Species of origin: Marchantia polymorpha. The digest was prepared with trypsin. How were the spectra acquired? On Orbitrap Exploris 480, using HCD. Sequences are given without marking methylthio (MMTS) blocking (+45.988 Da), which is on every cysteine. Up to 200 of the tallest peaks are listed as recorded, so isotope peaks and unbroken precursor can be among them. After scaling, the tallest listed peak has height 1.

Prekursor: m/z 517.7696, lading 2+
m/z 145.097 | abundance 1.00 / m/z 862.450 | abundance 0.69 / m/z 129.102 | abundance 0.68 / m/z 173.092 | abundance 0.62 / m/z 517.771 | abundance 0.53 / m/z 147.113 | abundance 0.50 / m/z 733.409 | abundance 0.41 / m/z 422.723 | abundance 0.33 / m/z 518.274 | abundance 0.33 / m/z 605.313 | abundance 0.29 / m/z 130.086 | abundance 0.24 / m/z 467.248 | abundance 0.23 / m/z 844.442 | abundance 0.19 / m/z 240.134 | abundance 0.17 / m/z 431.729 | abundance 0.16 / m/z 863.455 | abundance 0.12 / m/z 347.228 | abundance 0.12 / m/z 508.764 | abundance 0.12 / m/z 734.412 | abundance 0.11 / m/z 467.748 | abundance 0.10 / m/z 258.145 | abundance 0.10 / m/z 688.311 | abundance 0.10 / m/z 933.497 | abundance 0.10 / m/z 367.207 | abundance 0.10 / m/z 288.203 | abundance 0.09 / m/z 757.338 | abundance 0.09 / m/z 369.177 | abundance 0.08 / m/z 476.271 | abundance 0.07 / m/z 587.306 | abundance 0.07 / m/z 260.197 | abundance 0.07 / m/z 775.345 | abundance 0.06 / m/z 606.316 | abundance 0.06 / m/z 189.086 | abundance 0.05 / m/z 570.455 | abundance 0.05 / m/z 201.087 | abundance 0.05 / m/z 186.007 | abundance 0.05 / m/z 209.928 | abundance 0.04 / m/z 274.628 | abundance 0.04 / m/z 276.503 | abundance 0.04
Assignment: TAEKEESLK
Estimated confidence: very high, 99%
Calculated monoisotopic mass: 1033.5292 Da; Precursor error: -4.4 ppm; Explained intensity: 93%; Cleavages seen: 8 of 8; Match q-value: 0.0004; Cleavage: one end was not made by the enzyme; Stretches of unproven order: none
Assignments:
y1-H2O	129.102
y1-NH3	130.086
a2	145.097
y1	147.113
b2	173.092
internal AE	201.087
internal EK-H2O	240.134
internal EK	258.145
y2	260.197
y3	347.228
y6 2+	367.207
y7-H2O 2+	422.723
y7 2+	431.729
y8 2+	467.248
y8 2+ isotope	467.748
y4	476.271
parent-H2O 2+	508.764
parent 2+	517.771
parent 2+ isotope	518.274
y5-H2O	587.306
y5	605.313
y5 isotope	606.316
b6	688.311
y6	733.409
y6 isotope	734.412
b7-H2O	757.338
b7	775.345
y7-H2O	844.442
y7	862.450
y7 isotope	863.455